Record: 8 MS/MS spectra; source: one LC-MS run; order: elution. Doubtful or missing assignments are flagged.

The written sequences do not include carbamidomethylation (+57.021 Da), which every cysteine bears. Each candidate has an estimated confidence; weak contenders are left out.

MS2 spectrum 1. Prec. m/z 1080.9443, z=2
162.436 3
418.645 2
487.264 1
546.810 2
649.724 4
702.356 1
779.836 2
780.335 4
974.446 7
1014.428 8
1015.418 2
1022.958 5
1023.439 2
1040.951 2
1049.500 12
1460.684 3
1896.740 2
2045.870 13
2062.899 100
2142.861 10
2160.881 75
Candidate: DSGVEDGRES[Phospho]PSYNTPSQR (high)
Mass error: -0.8 ppm
Share of listed intensity explained: 48%
From protein: Anion exchange protein (LOC113052925, A0A6P6KLQ0)
Protein positions: 89-107
Peak labels: {"2160.88": "prec", "2045.87": "y18", "1049.50": "y9", "1014.43": "b10-H3PO4", "974.45": "y18-H3PO4(2+)", "1460.68": "y13-H3PO4", "1023.44": "y18(2+)", "779.84": "y13(2+)", "702.36": "y6", "487.26": "y4"}

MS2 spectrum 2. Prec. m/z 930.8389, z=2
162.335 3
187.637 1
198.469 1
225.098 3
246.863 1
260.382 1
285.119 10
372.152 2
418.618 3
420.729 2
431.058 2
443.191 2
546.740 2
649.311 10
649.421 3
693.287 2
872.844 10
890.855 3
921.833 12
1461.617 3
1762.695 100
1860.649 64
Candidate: S[Phospho]GGSYRDSYDSYASHE (very low); or SGGSYRDS[Phospho]YDSYASHE (very low); or SGGS[Phospho]YRDSYDSYASHE (very low); or SGGSYRDSY[Phospho]DSYASHE (very low)
The peaks do not settle the modification site.
Peak labels, taking the likeliest candidate: {"921.83": "prec-H2O(2+)", "285.12": "y2", "693.29": "y6", "443.19": "y4", "372.15": "y3"}

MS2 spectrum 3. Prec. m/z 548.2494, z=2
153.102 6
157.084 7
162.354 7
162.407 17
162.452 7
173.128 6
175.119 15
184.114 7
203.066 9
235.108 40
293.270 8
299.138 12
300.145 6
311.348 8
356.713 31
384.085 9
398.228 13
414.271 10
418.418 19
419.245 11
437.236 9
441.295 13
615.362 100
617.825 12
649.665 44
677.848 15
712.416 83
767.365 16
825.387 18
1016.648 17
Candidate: SDT[Phospho]PPVLMR (very high)
Mass error: +1.0 ppm
Share of listed intensity explained: 47%
From protein: Protein PRRC2A-like (LOC113119510, A0A6P6RH86)
Protein positions: 901-909
Peak labels: {"615.36": "y5", "712.42": "y6", "356.71": "y6(2+)", "175.12": "y1", "398.23": "y7-H3PO4(2+)", "419.25": "y3", "384.09": "b3", "203.07": "b2"}

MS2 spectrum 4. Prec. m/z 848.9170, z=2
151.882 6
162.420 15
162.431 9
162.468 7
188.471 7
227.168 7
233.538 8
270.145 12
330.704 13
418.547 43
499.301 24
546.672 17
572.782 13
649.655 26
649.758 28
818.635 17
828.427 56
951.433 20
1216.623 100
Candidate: S[Phospho]LSLSTTVNTNPGVAR (moderate); or SLS[Phospho]LSTTVNTNPGVAR (very low)
The peaks do not settle the modification site.
From protein: NHS-like protein 2 (LOC113063907, A0A6P6M072)
Protein positions: 91-106
Peak labels, taking the likeliest candidate: {"1216.62": "y12", "828.43": "y8", "499.30": "y5", "270.15": "b3-H3PO4"}

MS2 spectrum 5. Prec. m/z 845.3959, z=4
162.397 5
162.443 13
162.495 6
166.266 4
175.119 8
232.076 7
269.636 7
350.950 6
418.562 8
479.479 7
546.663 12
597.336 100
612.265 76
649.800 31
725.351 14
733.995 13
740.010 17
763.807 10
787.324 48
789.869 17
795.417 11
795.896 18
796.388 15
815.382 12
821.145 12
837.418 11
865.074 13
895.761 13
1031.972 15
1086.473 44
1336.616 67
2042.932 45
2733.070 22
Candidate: REEAEGDLGEHLIESPGSSSHLLGNS[Phospho]PPLDR (low); or REEAEGDLGEHLIES[Phospho]PGSSSHLLGNSPPLDR (very low); or REEAEGDLGEHLIESPGSS[Phospho]SHLLGNSPPLDR (very low); or REEAEGDLGEHLIESPGS[Phospho]SSHLLGNSPPLDR (very low)
The peaks do not settle the modification site.
Peak labels, taking the likeliest candidate: {"597.34": "y5", "612.27": "b11(2+)", "1336.62": "b12", "787.32": "b7", "2042.93": "y19", "1086.47": "b10", "740.01": "b21(3+)", "789.87": "b14(2+)", "1031.97": "b20-H2O(2+)", "725.35": "b13(2+)", "815.38": "b23(3+)", "837.42": "y8-H3PO4", "175.12": "y1"}

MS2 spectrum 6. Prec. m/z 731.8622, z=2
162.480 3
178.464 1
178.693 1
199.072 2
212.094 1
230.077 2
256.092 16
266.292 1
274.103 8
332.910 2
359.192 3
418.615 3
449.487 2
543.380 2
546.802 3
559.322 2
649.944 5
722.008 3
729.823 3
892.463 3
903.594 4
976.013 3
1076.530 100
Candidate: DTGLPSFADELAAR (high)
Mass error: -0.1 ppm
Share of listed intensity explained: 75%
Peak labels: {"1076.53": "y10", "256.09": "b3-H2O", "274.10": "b3", "892.46": "y8", "559.32": "y5", "199.07": "b2-H2O"}

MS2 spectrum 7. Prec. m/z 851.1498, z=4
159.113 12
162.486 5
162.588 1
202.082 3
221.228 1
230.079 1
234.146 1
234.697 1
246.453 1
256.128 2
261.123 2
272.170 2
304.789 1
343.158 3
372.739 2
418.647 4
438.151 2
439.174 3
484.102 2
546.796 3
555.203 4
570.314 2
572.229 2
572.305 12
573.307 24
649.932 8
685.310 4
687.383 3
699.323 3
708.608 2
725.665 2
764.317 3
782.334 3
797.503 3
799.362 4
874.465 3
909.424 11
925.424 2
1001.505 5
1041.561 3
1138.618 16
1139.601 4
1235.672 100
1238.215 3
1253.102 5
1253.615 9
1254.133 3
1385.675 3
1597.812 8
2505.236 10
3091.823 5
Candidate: S[Phospho]VSSDNLNPAGQSMTHVPYTPPEDLSHLLSK (low); or SVS[Phospho]SDNLNPAGQSMTHVPYTPPEDLSHLLSK (very low); or SVSS[Phospho]DNLNPAGQSMTHVPYTPPEDLSHLLSK (very low)
The peaks do not settle the modification site.
From protein: Calmodulin-regulated spectrin-associated protein 3-like isoform X1 (LOC113095435, A0A6P6P6F1)
Protein positions: 437-467
Peak labels, taking the likeliest candidate: {"1235.67": "y11", "1138.62": "y10", "2505.24": "y23", "799.36": "b8-H3PO4", "685.31": "b7-H3PO4", "202.08": "int DN-CO", "1041.56": "y9", "797.50": "y7", "343.16": "b4-H3PO4", "261.12": "int PY", "572.23": "b6-H3PO4", "256.13": "b3-H3PO4", "230.08": "int DN", "234.15": "y2"}

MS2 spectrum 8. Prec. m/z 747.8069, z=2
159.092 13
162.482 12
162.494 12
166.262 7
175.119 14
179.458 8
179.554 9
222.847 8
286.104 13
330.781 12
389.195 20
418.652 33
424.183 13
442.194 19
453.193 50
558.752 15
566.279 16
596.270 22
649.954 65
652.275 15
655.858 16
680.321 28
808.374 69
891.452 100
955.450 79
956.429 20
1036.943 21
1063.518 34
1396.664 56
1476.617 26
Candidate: GVS[Phospho]SEFQNLMM[Oxidation]R (low); or GVSS[Phospho]EFQNLM[Oxidation]MR (very low); or GVS[Phospho]SEFQNLM[Oxidation]MR (very low)
The peaks do not settle the modification site.
Peak labels, taking the likeliest candidate: {"891.45": "y7-CH4SO", "955.45": "y7", "808.37": "y6", "453.19": "y3", "680.32": "y5", "389.20": "y3-CH4SO", "442.19": "b5-H3PO4", "566.28": "y4", "175.12": "y1"}

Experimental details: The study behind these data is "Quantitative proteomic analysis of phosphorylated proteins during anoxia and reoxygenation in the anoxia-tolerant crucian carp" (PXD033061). Source organism: Carassius carassius. Sample details: material: brain; extract: phosphopeptides (TiO2 enrichment). Protease for the digest: trypsin. What were the spectra measured on? Q Exactive.